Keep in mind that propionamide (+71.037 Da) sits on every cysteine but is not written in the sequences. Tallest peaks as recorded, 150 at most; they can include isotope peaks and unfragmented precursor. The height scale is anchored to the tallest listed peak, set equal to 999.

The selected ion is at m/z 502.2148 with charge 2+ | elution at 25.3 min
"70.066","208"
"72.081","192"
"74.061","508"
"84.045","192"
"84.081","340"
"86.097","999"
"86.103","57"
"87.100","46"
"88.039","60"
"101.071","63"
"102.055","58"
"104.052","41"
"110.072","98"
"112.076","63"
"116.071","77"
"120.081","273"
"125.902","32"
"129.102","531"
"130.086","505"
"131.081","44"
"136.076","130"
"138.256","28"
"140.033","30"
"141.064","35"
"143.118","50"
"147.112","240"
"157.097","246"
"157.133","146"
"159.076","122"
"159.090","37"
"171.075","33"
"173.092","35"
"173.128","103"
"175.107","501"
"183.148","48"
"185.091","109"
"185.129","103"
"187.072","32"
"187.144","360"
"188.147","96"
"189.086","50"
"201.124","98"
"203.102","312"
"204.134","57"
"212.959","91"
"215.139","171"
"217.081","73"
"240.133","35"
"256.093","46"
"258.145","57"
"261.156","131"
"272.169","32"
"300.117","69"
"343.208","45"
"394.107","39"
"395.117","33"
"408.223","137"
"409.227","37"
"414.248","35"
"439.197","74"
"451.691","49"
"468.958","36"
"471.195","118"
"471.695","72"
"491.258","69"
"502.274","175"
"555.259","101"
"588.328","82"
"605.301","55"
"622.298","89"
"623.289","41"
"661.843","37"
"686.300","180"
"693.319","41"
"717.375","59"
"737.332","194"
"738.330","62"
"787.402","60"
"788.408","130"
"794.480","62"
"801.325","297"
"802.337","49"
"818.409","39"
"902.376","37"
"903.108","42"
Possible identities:
- TTDMM[+15.9949]FGGK (very likely)
Modified residues: oxidation on M5 | Molecular formula: C41H66N10O15S2 | Intensity explained: 47% | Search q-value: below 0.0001 | Source protein: Adenosylhomocysteinase 3 (AHCYL2, A6QLP2) | Position in protein: 385-393 | Taxon: Bos taurus | Order not fixed by the main ion series: none
Assigned peaks:
147.112,y1+
204.134,y2+
261.156,y3+
408.223,y4+
555.259,y5+
686.300,y6+
801.325,y7+
902.376,y8+
451.691,y8++
203.102,b2+
129.102,y1-H2O+
130.086,y1-NH3+
491.258,y5-CH4SO+
622.298,y6-CH4SO+
737.332,y7-CH4SO+
185.091,b2-H2O+
300.117,b3-H2O+
74.061,a1+
175.107,a2+
394.107,int(DMM[+15.9949])
84.081,imm K-NH3
88.039,imm D
104.052,imm M
120.081,imm F
409.227,y4+ iso1
738.330,y7-CH4SO+ iso1

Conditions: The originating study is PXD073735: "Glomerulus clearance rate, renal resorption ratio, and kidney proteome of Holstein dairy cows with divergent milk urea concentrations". Sample from Bos taurus. Sample details: strain: German Holstein; material: kidney cortex and medulla; medium: total mixed ration, 15% crude protein. Digestion enzyme: trypsin. Spectra from Q Exactive HF.